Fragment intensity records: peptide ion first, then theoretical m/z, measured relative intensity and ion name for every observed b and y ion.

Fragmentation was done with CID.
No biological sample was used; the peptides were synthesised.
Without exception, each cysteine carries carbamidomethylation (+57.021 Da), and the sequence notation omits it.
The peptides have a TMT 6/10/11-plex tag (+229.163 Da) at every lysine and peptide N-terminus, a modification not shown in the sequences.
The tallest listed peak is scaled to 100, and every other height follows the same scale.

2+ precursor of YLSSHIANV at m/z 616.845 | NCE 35
232.129 1 y2
303.166 2 y3
409.224 38 b5²⁺
416.250 2 y4
465.766 28 b6²⁺
501.285 49 b7²⁺
553.309 1 y5
558.306 100 b8²⁺
593.350 5 b3
680.382 5 b4
817.441 12 b5
930.525 8 b6
1001.562 3 b7

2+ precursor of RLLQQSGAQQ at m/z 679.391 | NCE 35
275.135 4 y2
346.172 2 y3
386.271 11 b1
403.194 2 y4
434.782 8 b5²⁺
478.298 5 b6²⁺
490.226 5 y5
499.355 7 b2
506.809 16 b7²⁺
542.327 17 b8²⁺
606.357 100 b9²⁺
612.439 16 b3
618.284 14 y6
740.498 13 b4
746.343 2 y7
859.427 1 y8
868.557 10 b5
955.589 5 b6
972.511 1 y9
1012.610 5 b7
1083.647 21 b8
1211.706 10 b9

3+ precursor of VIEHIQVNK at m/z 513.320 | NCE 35
245.663 2 y2²⁺
295.197 1 y3²⁺
354.716 62 b4²⁺
359.226 5 y4²⁺
376.276 20 y1
411.258 26 b5²⁺
415.768 10 y5²⁺
442.323 3 b2
475.287 100 b6²⁺
484.298 5 y6²⁺
490.319 53 y2
524.821 16 b7²⁺
571.365 22 b3
581.843 6 b8²⁺
589.387 60 y3
708.424 51 b4
717.446 44 y4
821.508 16 b5
830.530 3 y5

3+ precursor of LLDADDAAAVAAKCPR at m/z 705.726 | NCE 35
272.172 3 y2
343.254 17 b1
395.234 2 y4²⁺
430.752 3 y5²⁺
432.202 6 y3
456.338 12 b2
466.271 8 y6²⁺
515.805 7 y7²⁺
551.324 11 y8²⁺
571.365 61 b3
586.842 4 y9²⁺
622.361 100 y10²⁺
642.402 11 b4
679.874 58 y11²⁺
737.388 5 y12²⁺
757.429 28 b5
772.906 100 y13²⁺
789.460 10 y4
830.420 27 y14²⁺
842.488 18 b13²⁺
860.497 20 y5
872.456 60 b6
886.962 45 y15²⁺
922.503 10 b14²⁺
931.534 37 y6
943.493 34 b7
971.029 15 b15²⁺
1014.531 12 b8
1030.603 13 y7
1085.568 16 b9
1101.640 9 y8
1172.677 4 y9
1184.636 4 b10
1243.714 3 y10
1255.673 2 b11
1358.741 1 y11

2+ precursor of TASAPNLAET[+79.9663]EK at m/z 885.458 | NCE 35
331.218 14 b1
376.276 41 y1
402.255 24 b2
489.287 55 b3
505.318 100 y2
557.273 4 y7²⁺
560.324 98 b4
605.800 2 y8²⁺
641.318 2 y9²⁺
657.377 4 b5
684.834 3 y10²⁺
686.332 8 y3
771.420 26 b6
815.375 19 y4
955.541 25 b8
999.496 8 y6
1084.584 32 b9
1113.539 39 y7
1210.592 61 y8
1265.598 2 b10
1281.629 8 y9
1368.661 11 y10
1394.640 7 b11
1439.698 7 y11

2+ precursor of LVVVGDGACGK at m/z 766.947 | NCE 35
343.254 31 b1
376.276 6 y1
433.297 9 y2
442.323 45 b2
541.391 52 b3
593.328 13 y3
640.460 42 b4
664.365 4 y4
697.481 9 b5
721.386 100 y5
812.508 66 b6
836.413 10 y6
869.529 4 b7
893.435 56 y7
940.567 6 b8
992.503 38 y8
1091.572 30 y9
1100.597 5 b9
1157.619 2 b10
1190.640 20 y10

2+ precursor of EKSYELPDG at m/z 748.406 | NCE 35
288.119 8 y3
359.213 2 b1
401.203 3 y4
483.787 6 b4²⁺
548.308 44 b5²⁺
604.850 83 b6²⁺
653.376 8 b7²⁺
710.890 100 b8²⁺
716.471 13 b2
803.503 1 b3
966.566 2 b4
1095.609 8 b5
1137.599 2 y8
1208.693 21 b6

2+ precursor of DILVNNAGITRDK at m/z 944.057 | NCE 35
345.197 20 b1
376.276 38 y1
458.281 16 b2
491.303 3 y2
495.301 2 y7²⁺
552.322 1 y8²⁺
571.365 25 b3
609.344 2 y9²⁺
647.404 4 y3
658.878 5 y10²⁺
670.434 16 b4
698.909 5 b11²⁺
715.420 7 y11²⁺
748.451 10 y4
756.423 45 b12²⁺
771.962 100 y12²⁺
784.477 12 b5
861.536 3 y5
898.520 12 b6
918.557 12 y6
969.557 5 b7
989.594 9 y7
1026.578 6 b8
1103.637 9 y8
1139.662 5 b9
1217.680 24 y9
1240.710 1 b10
1316.748 17 y10
1396.811 4 b11
1429.832 13 y11
1511.838 40 b12
1542.917 8 y12

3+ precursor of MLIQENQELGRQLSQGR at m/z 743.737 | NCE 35
232.140 4 y2
344.690 2 y6²⁺
360.199 8 y3
361.211 35 b1
422.741 4 y7²⁺
447.231 24 y4
451.252 6 y8²⁺
474.295 55 b2
507.794 73 y9²⁺
560.315 24 y5
572.315 6 y10²⁺
587.379 59 b3
636.344 12 y11²⁺
688.374 31 y6
693.366 57 y12²⁺
715.437 55 b4
757.887 12 y13²⁺
771.419 27 b11²⁺
821.916 18 y14²⁺
835.448 27 b12²⁺
844.480 51 b5
878.458 71 y15²⁺
891.990 33 b13²⁺
901.496 6 y8
935.000 100 y16²⁺
958.523 18 b6
999.536 27 b15²⁺
1014.580 10 y9
1028.046 61 b16²⁺
1086.582 6 b7
1143.623 2 y10
1215.624 18 b8
1328.708 8 b9
1385.730 2 b10

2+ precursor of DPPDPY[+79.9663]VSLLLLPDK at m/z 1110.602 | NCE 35
345.197 31 b1
376.276 21 y1
442.250 2 b2
491.303 3 y2
539.303 1 b3
588.355 50 y3
654.330 100 b4
701.440 21 y4
735.415 1 y10²⁺
751.382 2 b5
783.941 1 y11²⁺
814.524 14 y5
841.454 1 y12²⁺
889.981 5 y13²⁺
927.608 9 y6
938.507 41 y14²⁺
994.412 3 b6
1040.692 5 y7
1093.480 8 b7
1127.724 6 y8
1180.512 2 b8
1226.792 3 y9
1293.597 3 b9
1406.681 7 b10
1469.822 7 y10
1519.765 12 b11
1566.875 81 y11
1632.849 26 b12
1681.901 5 y12
1778.954 6 y13
1844.928 8 b14
1876.007 27 y14